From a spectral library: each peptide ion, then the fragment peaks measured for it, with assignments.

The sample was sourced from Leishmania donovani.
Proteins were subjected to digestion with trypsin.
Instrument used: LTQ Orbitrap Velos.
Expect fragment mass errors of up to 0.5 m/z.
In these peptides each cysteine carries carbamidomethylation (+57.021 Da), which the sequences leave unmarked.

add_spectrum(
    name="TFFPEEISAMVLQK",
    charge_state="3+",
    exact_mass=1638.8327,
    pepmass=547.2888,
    ions={
    175.10: 0.108,
    199.10: 0.056,
    221.10: (0.438, "a2"),
    227.29: 0.051,
    235.12: 0.049,
    239.20: 0.053,
    241.03: 0.063,
    242.24: 0.065,
    249.07: (0.315, "b2"),
    258.08: (0.117, "y2-NH3"),
    271.08: 0.056,
    275.18: (0.109, "y2"),
    283.52: 0.061,
    317.21: 0.068,
    318.21: 0.102,
    361.41: 0.048,
    388.22: (0.435, "y3"),
    390.27: 0.056,
    396.21: (0.205, "b3"),
    409.30: 0.057,
    420.02: 0.074,
    430.26: 0.107,
    433.42: 0.079,
    450.43: 0.061,
    474.98: 0.052,
    476.10: (0.116, "b8^2+"),
    485.40: 0.055,
    487.36: (0.362, "y4"),
    494.64: 0.084,
    502.50: 0.092,
    503.32: 0.072,
    507.37: 0.058,
    510.91: 0.095,
    520.29: 0.082,
    561.20: 0.085,
    601.41: (0.141, "y5-NH3"),
    616.40: 0.076,
    618.36: (0.946, "y5"),
    622.39: (0.091, "b5"),
    627.37: 0.054,
    630.40: 0.053,
    642.62: 0.051,
    674.71: 0.119,
    676.65: 0.077,
    679.92: 0.047,
    689.49: (0.495, "y6"),
    696.59: (0.265, "y12^2+"),
    703.26: 0.109,
    733.17: 0.063,
    743.47: 0.050,
    746.05: 0.058,
    751.38: (1.000, "b6"),
    759.42: (0.177, "y7-NH3"),
    776.43: (0.651, "y7"),
    777.48: (0.097, "y7 iso1"),
    785.32: 0.056,
    847.32: 0.048,
    864.44: (0.469, "b7"),
    891.42: 0.091,
    917.57: 0.057,
    933.36: (0.144, "b8-H2O"),
    1022.50: (0.048, "b9"),
    1154.22: 0.113,
    1252.67: (0.098, "b11")
}
)
Conf.: 0.99

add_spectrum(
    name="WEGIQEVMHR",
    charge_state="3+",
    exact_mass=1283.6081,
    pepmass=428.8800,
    ions={
    130.07: 0.106,
    132.06: 0.069,
    143.06: 0.046,
    156.89: 0.058,
    158.96: 0.209,
    169.96: 0.957,
    175.03: (0.141, "y1"),
    185.01: 0.120,
    213.06: 0.075,
    216.08: 0.093,
    225.07: 0.150,
    241.04: 0.047,
    253.11: 0.178,
    255.12: 0.053,
    258.07: 0.058,
    269.09: 0.095,
    270.12: 0.080,
    271.05: 0.058,
    272.02: 0.061,
    288.17: (0.139, "a2"),
    297.06: 0.177,
    299.04: 0.296,
    303.27: 0.043,
    312.13: (0.271, "y2"),
    315.04: 0.343,
    316.05: (0.406, "b2"),
    318.99: 0.045,
    324.98: 0.044,
    338.14: 0.070,
    340.98: 1.000,
    345.17: (0.039, "a3"),
    356.12: 0.041,
    357.22: 0.051,
    360.07: 0.130,
    364.37: 0.045,
    373.11: (0.050, "b3"),
    383.22: 0.097,
    391.60: 0.040,
    392.76: 0.206,
    396.78: 0.041,
    399.44: 0.049,
    443.14: (0.823, "y3"),
    446.29: 0.059,
    462.32: 0.051,
    469.21: 0.072,
    474.28: 0.071,
    485.47: (0.405, "y8^2+"),
    486.20: (0.099, "b4"),
    503.41: 0.045,
    504.46: 0.043,
    532.59: 0.058,
    536.02: 0.070,
    542.29: (0.192, "y4"),
    564.53: 0.040,
    577.80: 0.068,
    597.23: (0.130, "b5-NH3"),
    639.25: 0.041,
    645.42: 0.054,
    671.36: (0.268, "y5"),
    708.31: 0.052,
    726.28: (0.246, "b6-NH3"),
    743.32: (0.081, "b6"),
    1080.33: 0.216,
    1098.23: 0.101
}
)
Conf.: 0.99